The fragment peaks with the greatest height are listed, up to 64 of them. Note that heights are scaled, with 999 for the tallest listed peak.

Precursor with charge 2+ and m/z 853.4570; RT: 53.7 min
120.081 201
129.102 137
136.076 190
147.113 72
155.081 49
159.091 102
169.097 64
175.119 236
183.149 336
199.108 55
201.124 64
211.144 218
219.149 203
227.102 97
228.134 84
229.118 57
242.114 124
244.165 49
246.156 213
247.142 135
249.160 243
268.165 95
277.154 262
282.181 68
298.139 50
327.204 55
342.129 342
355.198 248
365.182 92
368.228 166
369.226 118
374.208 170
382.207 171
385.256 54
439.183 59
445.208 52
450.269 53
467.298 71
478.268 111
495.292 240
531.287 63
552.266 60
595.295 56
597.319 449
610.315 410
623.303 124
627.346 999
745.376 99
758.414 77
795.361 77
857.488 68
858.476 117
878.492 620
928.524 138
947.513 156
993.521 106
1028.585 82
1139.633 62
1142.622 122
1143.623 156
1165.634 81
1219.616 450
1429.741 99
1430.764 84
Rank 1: IYPLPEDPAIPMPPR
Conf.: 99%
Mods: none
Theoretical neutral mass: 1704.8909 Da
Intensity explained: 39%
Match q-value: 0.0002
Neutral mass: 1704.899 Da
Peak assignments: 878.492 [y8+] | 1219.616 [y11+] | 597.319 [y5+] | 610.315 [y11++] | 342.129 [internal-PED] | 277.154 [b2+] | 249.160 [a2+] | 175.119 [y1+] | 136.076 [imm. Y] | 374.208 [b3+] | 623.303 [internal-PEDPAI] | 369.226 [y3+] | 993.521 [y9+] | 1429.741 [y13+] | 282.181 [internal-PAI] | 552.266 [internal-PLPED] | 439.183 [internal-PEDP]

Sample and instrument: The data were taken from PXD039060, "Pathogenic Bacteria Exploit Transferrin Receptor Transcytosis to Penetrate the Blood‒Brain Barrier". The sample is from Homo sapiens. Recorded for this sample: strain: HBMEC (human brain microvascular endothelial cells). Proteolysis: trypsin. The peptide ions were fragmented by HCD; the mass spectrometer was Q Exactive HF.